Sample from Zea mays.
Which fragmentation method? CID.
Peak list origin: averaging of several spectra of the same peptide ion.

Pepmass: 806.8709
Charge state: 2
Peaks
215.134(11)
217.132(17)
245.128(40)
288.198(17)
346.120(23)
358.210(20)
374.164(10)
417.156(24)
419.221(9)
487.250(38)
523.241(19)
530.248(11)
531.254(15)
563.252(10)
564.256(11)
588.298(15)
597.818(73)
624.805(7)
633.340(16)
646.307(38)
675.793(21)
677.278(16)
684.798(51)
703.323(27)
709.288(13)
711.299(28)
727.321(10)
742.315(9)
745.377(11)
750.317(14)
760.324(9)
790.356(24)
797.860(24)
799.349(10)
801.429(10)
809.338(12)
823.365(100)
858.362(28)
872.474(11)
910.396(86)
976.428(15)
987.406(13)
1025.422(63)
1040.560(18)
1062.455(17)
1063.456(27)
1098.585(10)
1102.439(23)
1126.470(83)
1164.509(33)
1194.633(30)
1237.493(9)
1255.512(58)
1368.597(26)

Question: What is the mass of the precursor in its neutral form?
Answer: 1611.727 Da [(m/z − 1.00728) × 2].

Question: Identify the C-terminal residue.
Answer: Arginine, R.

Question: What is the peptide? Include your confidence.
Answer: LMIETDSPYC[+57.0215]DIR - secure

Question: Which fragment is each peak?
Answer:
y2: 288.198
y4: 563.252
y6: 823.365
y7: 910.396
y8: 1025.422
y9: 1126.470
y10: 1255.512
y11: 1368.597
y11^2: 684.798
y12^2: 750.317
b2: 245.128
b3: 358.210
b4: 487.250
b5: 588.298
b6: 703.323
b7: 790.356
y5-17: 709.288
y10-18: 1237.493
y11-18^2: 675.793
a2: 217.132
prec-18^2: 797.860
internal ETD: 346.120
internal MIE: 374.164

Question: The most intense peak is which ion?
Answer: Assignment for m/z 823.365: y6, i.e. the last 6 residues (PYCDIR), charge 1+.

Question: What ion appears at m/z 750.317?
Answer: The peak at m/z 750.317 belongs to y12^2, i.e. the last 12 residues (MIETDSPYCDIR), charge 2+.

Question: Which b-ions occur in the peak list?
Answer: b2, b3, b4, b5, b6 and b7.